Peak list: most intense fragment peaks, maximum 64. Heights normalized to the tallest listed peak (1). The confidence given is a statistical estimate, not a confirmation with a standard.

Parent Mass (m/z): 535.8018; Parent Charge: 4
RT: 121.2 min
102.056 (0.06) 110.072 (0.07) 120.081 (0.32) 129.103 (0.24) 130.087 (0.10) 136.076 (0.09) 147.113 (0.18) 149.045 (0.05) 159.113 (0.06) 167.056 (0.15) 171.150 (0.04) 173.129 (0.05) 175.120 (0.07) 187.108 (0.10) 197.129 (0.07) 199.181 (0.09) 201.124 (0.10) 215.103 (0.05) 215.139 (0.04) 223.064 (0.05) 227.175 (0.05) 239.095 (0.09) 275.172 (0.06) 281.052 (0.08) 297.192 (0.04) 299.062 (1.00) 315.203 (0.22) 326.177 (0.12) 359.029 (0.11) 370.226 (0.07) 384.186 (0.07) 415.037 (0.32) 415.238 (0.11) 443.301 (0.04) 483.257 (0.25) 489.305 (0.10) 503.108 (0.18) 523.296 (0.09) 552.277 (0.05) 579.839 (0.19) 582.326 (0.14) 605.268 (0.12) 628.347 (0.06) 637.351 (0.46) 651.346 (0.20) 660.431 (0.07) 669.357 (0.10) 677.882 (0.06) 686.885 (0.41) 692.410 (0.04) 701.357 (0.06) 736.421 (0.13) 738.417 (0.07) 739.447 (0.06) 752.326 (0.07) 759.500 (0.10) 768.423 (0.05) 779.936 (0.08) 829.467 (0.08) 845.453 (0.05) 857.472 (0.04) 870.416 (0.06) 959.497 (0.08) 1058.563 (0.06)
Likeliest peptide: VPTANVSVVDLTCRLEKPAK [0.98]
Mods: none
Elemental formula: C93H162N26O29S
Precursor mass error: +2.8 ppm
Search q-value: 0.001
Precursor neutral mass: 2139.178 Da
Order not fixed by the main ion series: V1-P2, T3-N5, T12-E16, P18-A19
Peak annotations: immonium E 102.056; y1-H2O 129.103; y1-NH3 130.087; y1 147.113; b2 197.129; y2-NH3 201.124; y3-H2O 297.192; y3 315.203; int(PTAN) 384.186; y4 443.301; b5 483.257; y9 2+ 523.296; y10 2+ 579.839; b6 582.326; y11-H2O 2+ 628.347; y11 2+ 637.351; b7-H2O 651.346; b7 669.357; y12-H2O 2+ 677.882; y12 2+ 686.885; y13 2+ 736.421; b8 768.423; y14 2+ 779.936; y15 2+ 829.467

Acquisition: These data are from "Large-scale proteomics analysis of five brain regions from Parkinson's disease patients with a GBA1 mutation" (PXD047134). The sample under study is from Homo sapiens. Recorded for this sample: material: brain tissue; clinical group: idiopathic Parkinson's disease. The digesting enzyme was trypsin. MS/MS on Q Exactive HF, fragmentation by HCD.